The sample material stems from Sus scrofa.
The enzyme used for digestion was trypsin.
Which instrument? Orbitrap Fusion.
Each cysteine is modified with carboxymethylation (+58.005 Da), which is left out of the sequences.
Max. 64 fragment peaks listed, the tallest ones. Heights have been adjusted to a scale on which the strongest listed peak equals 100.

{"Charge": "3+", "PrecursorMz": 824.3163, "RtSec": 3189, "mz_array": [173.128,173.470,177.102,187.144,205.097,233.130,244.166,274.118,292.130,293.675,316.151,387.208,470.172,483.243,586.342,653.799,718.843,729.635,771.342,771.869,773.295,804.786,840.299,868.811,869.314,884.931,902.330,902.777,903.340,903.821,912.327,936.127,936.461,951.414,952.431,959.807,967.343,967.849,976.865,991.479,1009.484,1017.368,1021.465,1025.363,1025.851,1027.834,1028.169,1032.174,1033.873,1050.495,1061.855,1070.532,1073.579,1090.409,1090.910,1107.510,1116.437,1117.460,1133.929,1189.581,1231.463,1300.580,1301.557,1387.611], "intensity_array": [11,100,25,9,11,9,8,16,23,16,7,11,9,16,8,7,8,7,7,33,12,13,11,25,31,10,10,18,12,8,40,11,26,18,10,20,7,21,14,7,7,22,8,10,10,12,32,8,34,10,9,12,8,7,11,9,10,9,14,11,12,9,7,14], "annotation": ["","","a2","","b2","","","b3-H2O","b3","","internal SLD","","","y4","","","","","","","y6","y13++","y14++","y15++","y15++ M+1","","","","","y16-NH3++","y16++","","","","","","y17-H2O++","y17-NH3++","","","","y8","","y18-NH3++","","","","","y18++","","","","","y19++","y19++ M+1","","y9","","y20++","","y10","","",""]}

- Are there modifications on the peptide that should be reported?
  The answer is no.

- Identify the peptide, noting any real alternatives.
  GFSLDQSGASCEDVDECEGNHR
Estimated confidence: 99%

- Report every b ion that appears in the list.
  b2 and b3.